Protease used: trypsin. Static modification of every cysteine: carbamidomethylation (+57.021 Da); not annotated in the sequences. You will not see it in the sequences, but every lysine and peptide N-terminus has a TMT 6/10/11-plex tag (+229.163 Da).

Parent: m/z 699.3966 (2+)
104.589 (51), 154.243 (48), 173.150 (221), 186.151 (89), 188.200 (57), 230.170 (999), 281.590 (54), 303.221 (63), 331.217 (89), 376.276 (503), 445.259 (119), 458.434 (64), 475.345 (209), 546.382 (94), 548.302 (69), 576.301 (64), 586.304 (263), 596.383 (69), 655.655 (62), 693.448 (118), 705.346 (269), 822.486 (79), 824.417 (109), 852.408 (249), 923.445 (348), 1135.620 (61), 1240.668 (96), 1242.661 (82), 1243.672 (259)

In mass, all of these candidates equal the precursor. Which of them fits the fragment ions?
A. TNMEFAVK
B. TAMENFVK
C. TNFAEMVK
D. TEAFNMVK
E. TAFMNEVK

A fits best.

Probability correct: 99%
Annotation: 230.170 = whole tag, 303.221 = a1, 331.217 = b1, 376.276 = y1, 445.259 = b2, 475.345 = y2, 546.382 = y3, 548.302 = a3, 576.301 = b3, 693.448 = y4, 705.346 = b4, 822.486 = y5, 824.417 = a5, 852.408 = b5, 923.445 = b6